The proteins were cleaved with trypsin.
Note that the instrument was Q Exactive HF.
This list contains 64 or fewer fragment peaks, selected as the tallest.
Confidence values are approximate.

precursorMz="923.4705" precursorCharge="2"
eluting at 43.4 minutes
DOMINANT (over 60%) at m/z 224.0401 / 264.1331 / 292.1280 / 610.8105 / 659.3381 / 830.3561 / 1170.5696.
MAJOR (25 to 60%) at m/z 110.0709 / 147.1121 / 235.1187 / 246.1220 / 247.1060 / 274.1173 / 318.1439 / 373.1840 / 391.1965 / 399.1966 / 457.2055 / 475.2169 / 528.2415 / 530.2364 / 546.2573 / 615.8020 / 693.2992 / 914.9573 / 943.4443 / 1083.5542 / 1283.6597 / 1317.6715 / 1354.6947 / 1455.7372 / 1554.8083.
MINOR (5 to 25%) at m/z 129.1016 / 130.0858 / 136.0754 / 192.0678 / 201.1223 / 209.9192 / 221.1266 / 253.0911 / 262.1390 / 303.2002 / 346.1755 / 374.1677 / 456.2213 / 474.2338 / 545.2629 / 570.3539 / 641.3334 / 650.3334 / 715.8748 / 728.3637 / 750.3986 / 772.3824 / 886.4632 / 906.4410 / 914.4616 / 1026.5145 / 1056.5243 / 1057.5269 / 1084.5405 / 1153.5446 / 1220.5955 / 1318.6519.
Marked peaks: 110.0709 = Imm-H | 129.1016 = y1-H2O | 130.0858 = y1-NH3 | 136.0754 = Imm-Y | 147.1121 = y1 | 201.1223 = int VT | 253.0911 = int HD | 262.1390 = y2 | 264.1331 = a2 | 274.1173 = b2-H2O | 292.1280 = b2 | 373.1840 = b3-H2O | 374.1677 = b3-NH3 | 391.1965 = b3 | 399.1966 = y3 | 474.2338 = b4-H2O | 475.2169 = b4-NH3 | 530.2364 = y4 | 546.2573 = b5-NH3 | 650.3334 = b11-NH3²⁺ | 659.3381 = b6-NH3 | 693.2992 = y5 | 728.3637 = y12²⁺ | 830.3561 = y6 | 886.4632 = b8-NH3 | 914.4616 = precursor-H2O²⁺ | 914.9573 = precursor-NH3²⁺ | 943.4443 = y7 | 1056.5243 = y8 | 1057.5269 = y8 M+1 | 1153.5446 = y9-NH3 | 1170.5696 = y9 | 1283.6597 = y10 | 1354.6947 = y11 | 1455.7372 = y12 | 1554.8083 = y13
Proposed peptides:
1) QYVTALNIIHYMHDK (99%)
Modifications: none | Formula: C84H128N22O23S | Theoretical neutral mass: 1844.9243 Da | Cleavages seen: 13 of 14 | Measured neutral mass: 1844.926 Da | Order not shown by the fragments: Q1-Y2